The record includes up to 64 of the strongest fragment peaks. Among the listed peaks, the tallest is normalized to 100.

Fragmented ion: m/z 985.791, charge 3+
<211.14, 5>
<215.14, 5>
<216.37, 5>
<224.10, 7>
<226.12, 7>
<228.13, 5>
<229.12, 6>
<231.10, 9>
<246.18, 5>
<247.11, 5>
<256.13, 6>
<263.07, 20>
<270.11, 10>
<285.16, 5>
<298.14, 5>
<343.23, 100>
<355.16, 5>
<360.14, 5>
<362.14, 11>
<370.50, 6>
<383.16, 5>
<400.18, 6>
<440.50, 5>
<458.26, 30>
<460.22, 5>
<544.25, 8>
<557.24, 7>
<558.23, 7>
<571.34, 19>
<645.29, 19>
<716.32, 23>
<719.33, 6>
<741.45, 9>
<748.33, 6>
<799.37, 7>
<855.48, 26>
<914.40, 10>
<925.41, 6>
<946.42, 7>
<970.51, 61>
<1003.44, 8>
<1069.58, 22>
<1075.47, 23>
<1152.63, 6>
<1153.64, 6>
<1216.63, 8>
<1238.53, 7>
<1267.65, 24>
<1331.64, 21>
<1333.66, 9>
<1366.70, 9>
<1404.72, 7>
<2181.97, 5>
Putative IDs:
- ESAPGTGFNAATEEYVDM(+15.99)VDNGILDPVK (probable, 90%)
Mods: oxidation on M18
Elemental formula: C127H195N31O48S
Calculated mass: 2954.3491 Da
Bond coverage: 11 of 27
Residues the ladder does not order: E1-A11, T12-V16, G22-I23, V27-K28
Peak labels: 226.12 -> internal APG | 229.12 -> internal LD | 231.10 -> internal TE | 246.18 -> y2 | 247.11 -> internal M(+15.99)V | 256.13 -> internal SAP | 263.07 -> internal DM(+15.99) | 270.11 -> b3-H2O | 285.16 -> internal NGI | 343.23 -> y3 | 360.14 -> internal TEE | 362.14 -> internal VDM(+15.99) | 400.18 -> internal DNGI | 458.26 -> y4 | 460.22 -> internal PGTGF | 571.34 -> y5 | 741.45 -> y7 | 855.48 -> y8 | 914.40 -> b10-H2O | 970.51 -> y9 | 1003.44 -> b11 | 1069.58 -> y10 | 1152.63 -> y11-CH4SO | 1153.64 -> y11-CH4SO M+1 | 1216.63 -> y11 | 1267.65 -> y12-CH4SO | 1331.64 -> y12 | 1366.70 -> y13-CH4SO

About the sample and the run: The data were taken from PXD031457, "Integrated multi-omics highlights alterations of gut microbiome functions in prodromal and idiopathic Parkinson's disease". Conditions of this sample: organism: human gut metagenome; material: feces. Proteolysis: trypsin. The instrument used was Q Exactive HF.